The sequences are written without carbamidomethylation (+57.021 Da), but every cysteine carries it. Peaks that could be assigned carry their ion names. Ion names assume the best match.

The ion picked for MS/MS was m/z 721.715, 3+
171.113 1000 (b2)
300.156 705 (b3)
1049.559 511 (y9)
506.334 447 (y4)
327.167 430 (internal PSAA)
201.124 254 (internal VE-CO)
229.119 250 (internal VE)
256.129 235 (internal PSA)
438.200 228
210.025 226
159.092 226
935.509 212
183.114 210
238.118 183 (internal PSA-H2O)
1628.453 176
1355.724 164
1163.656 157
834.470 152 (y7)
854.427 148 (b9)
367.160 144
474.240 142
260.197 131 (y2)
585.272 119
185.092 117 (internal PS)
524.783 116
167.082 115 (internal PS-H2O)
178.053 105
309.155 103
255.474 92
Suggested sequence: AVEVEPSAAFLNTNDVFVLK
ID confidence: 0.90
Elemental formula: C99H155N23O31 | Calculated mass: 2162.1259 Da | Intensity explained: 66% | Bond coverage: 7 of 19 | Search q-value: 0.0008 | Order not shown by the fragments: A1-V2, V4-A9, F10-L11, N12-T13, N14-V16, F17-V18, L19-K20

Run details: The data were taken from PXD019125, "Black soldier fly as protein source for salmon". Sample source (organism): Salmo salar. Skin mucus soluble protein (20 µg in PBS, pH 8 with ammonium bicarbonate) digested with trypsin overnight; nanoLC (Ultimate 3000) coupled to Q Exactive LC-MS/MS; MaxQuant label-free (MaxLFQ) quantification against salmon proteome. The sample: material: skin mucus; time: 7 weeks of feeding. Proteins were subjected to digestion with trypsin. Run on Q Exactive, fragmented with HCD.